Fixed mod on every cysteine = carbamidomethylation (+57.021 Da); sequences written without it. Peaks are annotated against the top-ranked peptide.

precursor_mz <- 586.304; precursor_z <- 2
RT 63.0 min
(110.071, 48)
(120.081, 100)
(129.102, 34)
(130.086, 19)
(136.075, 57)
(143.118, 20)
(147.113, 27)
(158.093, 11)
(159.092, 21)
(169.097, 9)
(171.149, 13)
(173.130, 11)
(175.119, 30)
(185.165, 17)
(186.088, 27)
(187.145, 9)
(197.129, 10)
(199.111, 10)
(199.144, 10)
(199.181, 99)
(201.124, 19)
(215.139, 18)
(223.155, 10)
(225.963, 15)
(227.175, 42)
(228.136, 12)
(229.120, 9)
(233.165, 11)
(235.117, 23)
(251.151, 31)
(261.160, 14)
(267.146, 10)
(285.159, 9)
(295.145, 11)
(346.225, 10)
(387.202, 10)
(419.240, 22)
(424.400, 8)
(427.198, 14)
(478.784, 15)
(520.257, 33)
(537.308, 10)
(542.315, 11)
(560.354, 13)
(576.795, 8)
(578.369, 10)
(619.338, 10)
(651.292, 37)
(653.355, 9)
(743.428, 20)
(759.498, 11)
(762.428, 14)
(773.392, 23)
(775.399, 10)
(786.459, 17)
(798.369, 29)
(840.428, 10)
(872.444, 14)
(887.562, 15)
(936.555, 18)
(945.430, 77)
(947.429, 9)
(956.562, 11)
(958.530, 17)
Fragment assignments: 147.11 -> y1, 261.16 -> y2, 520.26 -> y5, 651.29 -> y6, 798.37 -> y7, 945.43 -> y8, 227.18 -> b2, 129.10 -> y1-H2O, 130.09 -> y1-NH3, 199.18 -> a2, 120.08 -> immonium F
Proposed peptide: LIFFMGAMNK (confidence 95%)
PTMs: none | Calculated mass: 1170.5930 Da | Matched intensity: 38% | Cleavages seen: 6 of 9

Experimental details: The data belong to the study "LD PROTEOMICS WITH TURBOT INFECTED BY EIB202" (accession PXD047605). Sample origin: Scophthalmus maximus. Recorded for this sample: material: liver lipid droplets; time: 48 hours post-injection; treatment: PBS injection (control). Proteolysis: trypsin. Instrument and fragmentation method: Q Exactive HF, HCD.